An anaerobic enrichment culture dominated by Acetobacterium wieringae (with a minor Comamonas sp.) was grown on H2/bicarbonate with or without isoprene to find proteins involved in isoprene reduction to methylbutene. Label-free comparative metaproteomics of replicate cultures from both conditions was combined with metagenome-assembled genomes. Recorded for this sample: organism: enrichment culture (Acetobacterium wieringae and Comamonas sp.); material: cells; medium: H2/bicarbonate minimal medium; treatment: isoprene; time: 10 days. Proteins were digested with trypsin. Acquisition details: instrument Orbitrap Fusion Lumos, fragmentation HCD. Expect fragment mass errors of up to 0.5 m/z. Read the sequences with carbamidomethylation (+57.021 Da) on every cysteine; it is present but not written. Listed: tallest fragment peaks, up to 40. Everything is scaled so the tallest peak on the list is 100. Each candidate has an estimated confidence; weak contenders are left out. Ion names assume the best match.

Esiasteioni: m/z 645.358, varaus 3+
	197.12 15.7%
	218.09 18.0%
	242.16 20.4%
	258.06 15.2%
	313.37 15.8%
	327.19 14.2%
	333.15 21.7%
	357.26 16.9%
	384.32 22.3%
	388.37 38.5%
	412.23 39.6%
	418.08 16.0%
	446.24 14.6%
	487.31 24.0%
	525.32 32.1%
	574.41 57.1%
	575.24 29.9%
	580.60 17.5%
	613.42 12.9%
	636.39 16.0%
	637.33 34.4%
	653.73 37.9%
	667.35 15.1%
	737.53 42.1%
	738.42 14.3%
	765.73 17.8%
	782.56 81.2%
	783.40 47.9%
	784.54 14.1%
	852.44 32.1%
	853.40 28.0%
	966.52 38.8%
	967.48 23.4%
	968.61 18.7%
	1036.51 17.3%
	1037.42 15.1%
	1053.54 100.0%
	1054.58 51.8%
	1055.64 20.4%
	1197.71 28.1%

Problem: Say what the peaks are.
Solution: {"218.09": "y2 +AK", "388.37": "y4 +GL", "487.31": "y5 +V", "574.41": "y6 +S", "737.53": "y7 +Y", "852.44": "y8 +D", "966.52": "y9 +N", "1053.54": "y10 +S", "412.23": "b4", "525.32": "b5 +I", "327.19": "b6(2+) +Q", "782.56": "b7 +E", "1197.71": "b11", "1036.51": "y10-NH3", "636.39": "b6-NH3", "384.32": "a4", "738.42": "y7 M+1", "783.40": "b7 M+1", "967.48": "y9 M+1", "1054.58": "y10 M+1"}

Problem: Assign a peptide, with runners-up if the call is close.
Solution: KVAIIQEVSNDYSVGLAK, 0.99

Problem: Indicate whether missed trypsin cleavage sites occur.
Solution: Missed cleavage count: 1; located after K1.

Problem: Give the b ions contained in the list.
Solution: b4, b5, b6, b7 and b11.

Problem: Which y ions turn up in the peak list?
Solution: y2, y4, y5, y6, y7, y8, y9 and y10.

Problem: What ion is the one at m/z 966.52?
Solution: The ion y9 accounts for m/z 966.52: the last 9 residues (NDYSVGLAK), charge 1+.